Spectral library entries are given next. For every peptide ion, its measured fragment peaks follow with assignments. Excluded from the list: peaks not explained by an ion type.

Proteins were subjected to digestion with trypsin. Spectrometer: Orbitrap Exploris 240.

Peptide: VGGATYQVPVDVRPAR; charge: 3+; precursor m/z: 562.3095
157.097 [29] "b2"
175.119 [12] "y1"
186.087 [10] "internal GGA"
214.118 [63] "b3"
237.124 [10] "internal TY-CO"
257.161 [21] "a4"
265.119 [9] "internal TY"
285.156 [8] "b4"
287.135 [9] "internal GGAT"
292.129 [28] "internal YQ"
299.693 [82] "y5++"
312.155 [10] "internal PVD"
343.209 [14] "y3"
393.177 [13] "internal TYQ"
455.267 [100] "y8++"
504.802 [54] "y9++"
559.824 [8] "y10-H2O++"
560.318 [20] "y10-NH3++"
568.830 [66] "y10++"
581.353 [8] "y5-NH3"
598.378 [64] "y5"
650.362 [68] "y11++"
696.378 [10] "y6-NH3"
700.887 [65] "y12++"
736.404 [9] "y13++"
764.914 [28] "y14++"
784.421 [9] "y15-H2O++"
784.922 [11] "y15-H2O++ M+1"
793.425 [78] "y15++"
892.501 [29] "y8-NH3"
909.528 [48] "y8"
Estimated probability: 99%

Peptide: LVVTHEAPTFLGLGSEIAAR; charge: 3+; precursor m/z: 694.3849
171.112 [10] "internal LG"
175.119 [25] "y1"
185.165 [20] "a2"
201.124 [7] "internal VT"
213.160 [13] "b2"
246.156 [7] "y2"
317.193 [6] "y3"
430.278 [15] "y4"
465.757 [5] "b9-H2O++"
559.319 [10] "y5"
646.351 [23] "y6"
679.377 [15] "b6"
703.373 [100] "y7"
750.414 [37] "b7"
757.896 [10] "y15-NH3++"
816.458 [20] "y8"
873.479 [83] "y9"
930.505 [23] "b9-H2O"
948.516 [19] "b9"
986.568 [10] "y10"
1067.590 [9] "a10"
1077.570 [12] "b10-H2O"
1095.584 [25] "b10"
1265.692 [15] "b12"
Estimated probability: 99%